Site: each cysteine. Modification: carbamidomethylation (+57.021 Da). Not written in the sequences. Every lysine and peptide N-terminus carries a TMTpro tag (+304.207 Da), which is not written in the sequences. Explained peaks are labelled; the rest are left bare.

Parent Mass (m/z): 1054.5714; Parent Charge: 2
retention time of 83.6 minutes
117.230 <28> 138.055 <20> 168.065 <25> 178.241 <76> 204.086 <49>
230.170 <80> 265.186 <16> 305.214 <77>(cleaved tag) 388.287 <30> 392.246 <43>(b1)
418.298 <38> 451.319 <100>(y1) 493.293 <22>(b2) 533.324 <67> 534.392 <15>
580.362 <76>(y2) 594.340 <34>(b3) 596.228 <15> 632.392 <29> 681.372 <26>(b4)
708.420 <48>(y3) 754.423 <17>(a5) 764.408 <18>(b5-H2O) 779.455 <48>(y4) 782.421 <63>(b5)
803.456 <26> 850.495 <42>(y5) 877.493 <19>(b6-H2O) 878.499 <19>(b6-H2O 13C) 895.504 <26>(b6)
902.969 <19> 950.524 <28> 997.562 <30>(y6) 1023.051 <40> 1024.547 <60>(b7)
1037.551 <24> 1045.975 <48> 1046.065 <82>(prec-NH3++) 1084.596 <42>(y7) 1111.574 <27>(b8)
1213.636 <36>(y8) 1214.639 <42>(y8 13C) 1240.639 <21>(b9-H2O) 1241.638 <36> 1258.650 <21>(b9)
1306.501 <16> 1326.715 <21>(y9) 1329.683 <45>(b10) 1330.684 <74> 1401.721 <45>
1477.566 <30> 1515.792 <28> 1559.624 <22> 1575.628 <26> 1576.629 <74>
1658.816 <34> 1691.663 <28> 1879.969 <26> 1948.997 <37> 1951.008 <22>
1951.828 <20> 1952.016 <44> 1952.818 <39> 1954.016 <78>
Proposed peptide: STTSTIESFAAQEK, probability 99%
Formula: C79[13C]14H152N18[15N]4O32 | Theoretical neutral mass: 2107.1294 Da | Mass error: -0.6 ppm | Intensity explained: 45% | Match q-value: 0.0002 | Protein: Luc7-like protein 3 (LUC7L3, O95232) | Species: Homo sapiens | Measured neutral mass: 2107.128 Da

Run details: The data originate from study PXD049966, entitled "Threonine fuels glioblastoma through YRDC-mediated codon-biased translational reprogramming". Sample origin: Homo sapiens. The study asks how threonine and the tRNA t6A-modifying enzyme YRDC support elevated translation in glioblastoma stem cells. Proteomes of patient-derived glioblastoma stem cells grown in control or threonine-altered medium were compared using multiplexed TMTpro labelling. Sample details: strain: GSC456; material: glioblastoma stem cells; health: glioblastoma; fraction: 04. The digest was prepared with trypsin. Instrument used: Orbitrap Fusion Lumos. Fragmentation used: HCD.